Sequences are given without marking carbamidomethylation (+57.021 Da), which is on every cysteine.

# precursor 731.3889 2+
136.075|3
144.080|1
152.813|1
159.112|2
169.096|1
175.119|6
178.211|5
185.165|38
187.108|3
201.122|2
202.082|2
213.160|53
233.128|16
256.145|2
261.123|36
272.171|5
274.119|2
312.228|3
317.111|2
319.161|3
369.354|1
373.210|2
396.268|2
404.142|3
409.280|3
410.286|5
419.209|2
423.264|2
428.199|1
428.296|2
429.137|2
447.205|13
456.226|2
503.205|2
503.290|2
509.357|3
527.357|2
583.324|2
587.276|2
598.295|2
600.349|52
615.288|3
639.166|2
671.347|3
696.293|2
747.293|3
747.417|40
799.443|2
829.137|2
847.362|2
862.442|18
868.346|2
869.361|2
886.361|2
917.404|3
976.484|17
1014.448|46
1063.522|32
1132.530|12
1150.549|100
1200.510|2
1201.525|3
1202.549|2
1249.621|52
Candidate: VLVSSNDFPASGLR
How sure: confident, 99%
Runners-up: -
Formula: C64H104N18O21 | Calculated monoisotopic mass: 1460.7623 Da | Mass error: +0.6 ppm | Species: Trichoplusia ni | Order not fixed by the main ion series: V1-L2, N6-D7, A10-L13
Peak annotations:
136.075|3 ?
144.080|1 ?
152.813|1 ?
159.112|2 internal VS-CO
169.096|1 internal PA
175.119|6 y1
178.211|5 ?
185.165|38 a2
187.108|3 internal VS
201.122|2 ?
202.082|2 internal SN
213.160|53 b2
233.128|16 ?
256.145|2 ?
261.123|36 ?
272.171|5 ?
274.119|2 ?
312.228|3 b3
317.111|2 internal SND
319.161|3 ?
369.354|1 ?
373.210|2 ?
396.268|2 ?
404.142|3 internal SSND
409.280|3 ?
410.286|5 ?
419.209|2 ?
423.264|2 ?
428.199|1 ?
428.296|2 ?
429.137|2 ?
447.205|13 ?
456.226|2 ?
503.205|2 ?
503.290|2 y5
509.357|3 ?
527.357|2 ?
583.324|2 y6-NH3
587.276|2 ?
598.295|2 ?
600.349|52 y6
615.288|3 ?
639.166|2 ?
671.347|3 ?
696.293|2 ?
747.293|3 ?
747.417|40 y7
799.443|2 ?
829.137|2 ?
847.362|2 ?
862.442|18 b8
868.346|2 ?
869.361|2 ?
886.361|2 ?
917.404|3 ?
976.484|17 y9
1014.448|46 ?
1063.522|32 y10
1132.530|12 y11-H2O
1150.549|100 y11
1200.510|2 ?
1201.525|3 ?
1202.549|2 ?
1249.621|52 y12

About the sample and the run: Species listed for the study: Spodoptera frugiperda and Trichoplusia ni. Sample conditions: strain: High Five; material: cells; extract: tryptic peptides, high pH reversed-phase prefractionated; method: MaxQuant Andromeda peak list, HCD FTMS. The protease used was trypsin. Fragment peaks have been charge-reduced to 1+ wherever their charge could be determined.